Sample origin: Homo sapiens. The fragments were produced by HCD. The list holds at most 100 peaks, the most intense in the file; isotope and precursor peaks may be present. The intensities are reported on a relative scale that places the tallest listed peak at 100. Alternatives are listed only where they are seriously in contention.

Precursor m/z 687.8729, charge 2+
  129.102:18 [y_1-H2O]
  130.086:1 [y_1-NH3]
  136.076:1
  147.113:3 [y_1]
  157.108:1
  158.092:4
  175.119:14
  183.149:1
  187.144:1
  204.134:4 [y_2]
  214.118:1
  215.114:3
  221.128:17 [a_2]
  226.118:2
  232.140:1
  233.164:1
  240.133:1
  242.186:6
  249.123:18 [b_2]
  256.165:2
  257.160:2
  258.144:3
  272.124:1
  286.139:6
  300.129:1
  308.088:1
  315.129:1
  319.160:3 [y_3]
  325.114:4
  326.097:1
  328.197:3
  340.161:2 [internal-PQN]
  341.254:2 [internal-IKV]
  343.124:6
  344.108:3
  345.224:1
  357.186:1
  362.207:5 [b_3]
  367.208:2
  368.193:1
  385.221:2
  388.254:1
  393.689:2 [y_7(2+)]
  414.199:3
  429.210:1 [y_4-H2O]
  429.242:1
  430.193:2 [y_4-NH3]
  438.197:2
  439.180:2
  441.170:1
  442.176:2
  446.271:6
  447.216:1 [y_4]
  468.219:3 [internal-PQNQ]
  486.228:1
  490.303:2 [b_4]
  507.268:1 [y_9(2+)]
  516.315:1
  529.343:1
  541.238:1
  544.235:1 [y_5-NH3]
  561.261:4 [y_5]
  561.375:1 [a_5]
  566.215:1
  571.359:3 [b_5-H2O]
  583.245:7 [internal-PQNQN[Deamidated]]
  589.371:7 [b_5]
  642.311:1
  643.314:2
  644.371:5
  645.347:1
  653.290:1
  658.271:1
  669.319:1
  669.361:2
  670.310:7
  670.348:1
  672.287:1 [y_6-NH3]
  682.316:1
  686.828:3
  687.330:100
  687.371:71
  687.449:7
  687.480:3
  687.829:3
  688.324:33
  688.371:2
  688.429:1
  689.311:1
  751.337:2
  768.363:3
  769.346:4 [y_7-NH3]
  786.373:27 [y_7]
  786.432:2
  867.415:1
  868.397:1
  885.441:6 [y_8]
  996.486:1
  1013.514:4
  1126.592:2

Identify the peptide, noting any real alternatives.
1. TFIKVPQNQN[Deamidated]GK (99%)

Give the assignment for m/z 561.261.
At m/z 561.261: y_5, corresponding to the last 5 residues (NQNGK), charge 1+.

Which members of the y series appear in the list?
y1, y2, y3, y4, y5, y7, y8 and y9.